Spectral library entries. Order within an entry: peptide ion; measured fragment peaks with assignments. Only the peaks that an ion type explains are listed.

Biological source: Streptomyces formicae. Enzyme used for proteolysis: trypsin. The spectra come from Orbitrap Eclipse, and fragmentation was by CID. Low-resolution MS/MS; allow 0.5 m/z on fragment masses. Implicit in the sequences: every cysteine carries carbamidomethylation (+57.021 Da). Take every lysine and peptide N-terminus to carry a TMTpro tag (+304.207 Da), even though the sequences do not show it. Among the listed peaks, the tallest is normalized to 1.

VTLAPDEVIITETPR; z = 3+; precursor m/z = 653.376
272.13 0.14 (y2)
373.20 0.26 (y3)
406.23 0.11 (y7-H2O²⁺)
451.31 0.18 (b6²⁺)
484.23 0.13 (y4-H2O)
502.29 0.32 (y4)
515.90 0.31 (b7²⁺)
565.30 1.00 (b8²⁺)
585.34 0.14 (y5-H2O)
603.34 0.46 (y5)
621.85 0.67 (b9²⁺)
626.41 0.11 (y11-H2O²⁺)
635.36 0.25 (y11²⁺)
678.41 0.53 (b10²⁺)
689.47 0.38 (b4)
698.44 0.12 (y6-H2O)
716.40 0.35 (y6)
719.99 0.14 (b11-H2O²⁺)
728.94 0.42 (b11²⁺)
784.69 0.52 (b12-H2O²⁺)
811.51 0.16 (y7-H2O)
829.55 0.27 (y7)
843.99 0.32 (b13²⁺)
1030.64 0.11 (b7)
1129.67 0.19 (b8)
Chance of being right: 99%